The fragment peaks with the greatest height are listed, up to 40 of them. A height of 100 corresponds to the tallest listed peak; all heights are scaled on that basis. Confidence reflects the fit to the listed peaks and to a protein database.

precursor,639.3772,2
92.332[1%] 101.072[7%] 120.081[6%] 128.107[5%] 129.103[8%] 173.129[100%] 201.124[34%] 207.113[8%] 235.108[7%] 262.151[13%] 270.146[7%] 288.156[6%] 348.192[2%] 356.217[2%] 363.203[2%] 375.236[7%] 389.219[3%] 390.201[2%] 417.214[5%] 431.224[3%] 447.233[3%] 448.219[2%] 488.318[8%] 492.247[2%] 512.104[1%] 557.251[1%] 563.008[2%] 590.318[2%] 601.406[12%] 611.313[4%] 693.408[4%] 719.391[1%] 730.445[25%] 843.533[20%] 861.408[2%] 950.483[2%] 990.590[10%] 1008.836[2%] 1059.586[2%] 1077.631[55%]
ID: TVSFIEILLSR (prob. 0.99)
Calculated monoisotopic mass: 1276.7391 Da
Error: +0.6 ppm
Cleavages seen: 8 of 10
Neutral mass: 1276.740 Da
Residues the ladder does not order: T1-V2, S10-R11
Peak annotations:
92.332[1%][n/a] 101.072[7%][n/a] 120.081[6%][imm. F] 128.107[5%][n/a] 129.103[8%][n/a] 173.129[100%][a2] 201.124[34%][b2] 207.113[8%][int. SF-CO] 235.108[7%][int. SF] 262.151[13%][y2] 270.146[7%][b3-H2O] 288.156[6%][b3] 348.192[2%][int. SFI] 356.217[2%][int. IEI] 363.203[2%][n/a] 375.236[7%][y3] 389.219[3%][n/a] 390.201[2%][int. FIE] 417.214[5%][b4-H2O] 431.224[3%][n/a] 447.233[3%][n/a] 448.219[2%][n/a] 488.318[8%][y4] 492.247[2%][n/a] 512.104[1%][n/a] 557.251[1%][n/a] 563.008[2%][n/a] 590.318[2%][n/a] 601.406[12%][y5] 611.313[4%][n/a] 693.408[4%][n/a] 719.391[1%][n/a] 730.445[25%][y6] 843.533[20%][y7] 861.408[2%][n/a] 950.483[2%][n/a] 990.590[10%][y8] 1008.836[2%][n/a] 1059.586[2%][n/a] 1077.631[55%][y9]

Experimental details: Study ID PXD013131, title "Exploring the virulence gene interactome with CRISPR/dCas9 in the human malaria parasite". The biological source of the sample is Plasmodium falciparum 3D7. Formaldehyde cross-linked ring-stage parasites, nuclear chromatin sonicated, anti-HA immunoprecipitation of dCas9-3HA, on-bead trypsin/LysC digestion, C18 StageTip desalting; nanoLC-MS/MS data-dependent label-free on Q Exactive HF-X. The sample: strain: 3D7. The sample was digested using trypsin. Mass spectrometer Q Exactive HF-X, fragmentation HCD.